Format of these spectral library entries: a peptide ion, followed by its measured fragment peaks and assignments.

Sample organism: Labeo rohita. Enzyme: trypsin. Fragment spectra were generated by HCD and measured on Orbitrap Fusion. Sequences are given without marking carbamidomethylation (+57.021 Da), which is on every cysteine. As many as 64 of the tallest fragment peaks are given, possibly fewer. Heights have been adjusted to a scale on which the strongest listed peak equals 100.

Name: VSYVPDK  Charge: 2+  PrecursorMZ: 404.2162
101.070 / 2
102.054 / 4
110.070 / 8
115.085 / 1
120.079 / 25
129.065 / 2
129.101 / 17 y1-H2O
130.085 / 9 y1-NH3
136.074 / 27 imm(Y)
141.101 / 2
147.111 / 17 y1
157.132 / 11
158.091 / 5
159.090 / 5
159.111 / 17 a2
173.127 / 7
173.474 / 6
175.117 / 17
185.090 / 2 int. PD-CO
185.127 / 6
186.086 / 2
187.106 / 7 b2
191.116 / 2
193.095 / 3
197.127 / 4 int. VP
207.110 / 2
213.085 / 11 int. PD
215.137 / 3
221.101 / 4
223.106 / 11 int. SY-CO
226.118 / 1
231.096 / 4
235.142 / 5
244.127 / 3 y2-H2O
245.122 / 2
249.121 / 2
251.100 / 11 int. SY
251.148 / 2
257.136 / 2
262.138 / 16 y2
270.653 / 2
272.168 / 2
288.201 / 3
303.175 / 3
332.158 / 3 b3-H2O
338.180 / 5
341.179 / 6 y3-H2O
350.166 / 2 b3
359.190 / 100 y3
371.236 / 2
390.206 / 4
402.242 / 1
458.257 / 9 y4
477.238 / 14
531.288 / 6
538.261 / 3
608.335 / 2
621.320 / 4 y5
624.306 / 22
660.325 / 4
678.342 / 2
693.363 / 2
695.343 / 13
708.351 / 12 y6
Probability correct: 99%

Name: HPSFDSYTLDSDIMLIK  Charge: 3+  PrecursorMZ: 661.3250
101.070 / 8
102.054 / 8
102.310 / 6
104.052 / 9 imm(M)
110.070 / 20 imm(H)
120.079 / 44 imm(F)
127.363 / 8
129.101 / 29 y1-H2O
130.085 / 15 y1-NH3
136.074 / 71 imm(Y)
137.568 / 7
143.116 / 7
147.111 / 32 y1
159.090 / 8
167.080 / 10
173.127 / 16
173.463 / 95
173.482 / 100
183.824 / 9
187.142 / 22 y3^2
196.662 / 8
201.123 / 20 int. LD-CO
214.080 / 9
215.136 / 22 int. TL
229.115 / 13 int. LD
233.096 / 10
235.117 / 44 b2
260.194 / 15 y2
277.153 / 14
286.174 / 84
373.282 / 11 y3
459.191 / 21 b8-H2O^2
504.314 / 17 y4
560.160 / 10
562.214 / 14
578.285 / 14
617.397 / 14 y5
626.295 / 16
653.262 / 16 b6-H2O
671.270 / 29 b6
675.294 / 15
684.986 / 16
685.644 / 14
744.397 / 14
791.629 / 10
816.326 / 12 b7-H2O
819.457 / 20 y7
834.331 / 26 b7
845.796 / 10
899.384 / 12
917.361 / 32 b8-H2O
934.486 / 38 y8
935.405 / 16
936.360 / 14
1047.561 / 22 y9
1048.579 / 13
1181.245 / 11
1474.612 / 12
Probability correct: 99%

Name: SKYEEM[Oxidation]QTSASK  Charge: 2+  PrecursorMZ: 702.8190
110.013 / 3
129.101 / 100 y1-H2O
136.074 / 4 imm(Y)
147.111 / 10 y1
152.054 / 6
171.111 / 6
173.461 / 17
173.480 / 39
189.086 / 69
190.087 / 5
198.122 / 9 b2-H2O
209.460 / 6
216.133 / 56 b2
226.118 / 13
234.144 / 18 y2
246.570 / 5
247.813 / 5
293.432 / 6
340.481 / 5
361.186 / 10 b3-H2O
379.197 / 24 b3
392.213 / 8 y4
414.197 / 17
493.264 / 11 y5
564.257 / 6
599.267 / 6
670.816 / 34 precursor-CH4SO^2
693.816 / 14 precursor-H2O^2
719.381 / 12
768.354 / 9 y7
897.389 / 20 y8
962.434 / 23 y9-CH4SO
989.421 / 20
1026.435 / 29 y9
1125.496 / 29 y10-CH4SO
1143.468 / 7
1186.522 / 10
1189.498 / 45 y10
1214.537 / 16
1215.536 / 22
Probability correct: 99%